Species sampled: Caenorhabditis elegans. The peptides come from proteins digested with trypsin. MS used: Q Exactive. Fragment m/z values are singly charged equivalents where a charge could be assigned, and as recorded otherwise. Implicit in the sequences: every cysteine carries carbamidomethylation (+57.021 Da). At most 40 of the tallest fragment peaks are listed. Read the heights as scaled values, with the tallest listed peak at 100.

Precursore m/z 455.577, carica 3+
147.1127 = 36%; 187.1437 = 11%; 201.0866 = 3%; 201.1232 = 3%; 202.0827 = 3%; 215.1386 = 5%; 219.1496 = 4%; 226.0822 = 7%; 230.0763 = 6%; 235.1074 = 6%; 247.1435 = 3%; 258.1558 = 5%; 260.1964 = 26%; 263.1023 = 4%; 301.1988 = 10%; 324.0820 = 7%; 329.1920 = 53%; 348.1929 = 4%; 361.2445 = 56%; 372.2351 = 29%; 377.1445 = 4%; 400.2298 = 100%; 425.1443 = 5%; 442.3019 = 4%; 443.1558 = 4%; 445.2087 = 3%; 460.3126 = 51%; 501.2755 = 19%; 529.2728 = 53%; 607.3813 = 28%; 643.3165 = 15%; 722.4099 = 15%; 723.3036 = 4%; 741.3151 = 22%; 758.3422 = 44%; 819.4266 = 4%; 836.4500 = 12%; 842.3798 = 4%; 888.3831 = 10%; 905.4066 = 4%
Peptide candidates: {"RTAAENDFVTLK": 0.99}
Bonds covered: 10 of 11
From protein: Keratin, type II cytoskeletal 2 epidermal (KRT2, P35908)
Species: Homo sapiens
Observed mass: 1363.709 Da
Stretches of unproven order: R1-T2
Peaks accounted for: 147.1127 -> y1, 260.1964 -> y2, 361.2445 -> y3, 460.3126 -> y4, 607.3813 -> y5, 722.4099 -> y6, 836.4500 -> y7, 258.1558 -> b2, 329.1920 -> b3, 400.2298 -> b4, 529.2728 -> b5, 643.3165 -> b6, 758.3422 -> b7, 905.4066 -> b8, 442.3019 -> y4-H2O, 819.4266 -> y7-NH3, 741.3151 -> b7-NH3, 888.3831 -> b8-NH3, 301.1988 -> a3, 372.2351 -> a4, 501.2755 -> a5, 187.1437 -> internal-TL-CO, 201.0866 -> internal-AE, 201.1232 -> internal-VT, 202.0827 -> internal-ND-CO, 215.1386 -> internal-TL, 219.1496 -> internal-FV-CO, 230.0763 -> internal-ND, 235.1074 -> internal-DF-CO, 247.1435 -> internal-FV, 263.1023 -> internal-DF, 348.1929 -> internal-FVT, 377.1445 -> internal-NDF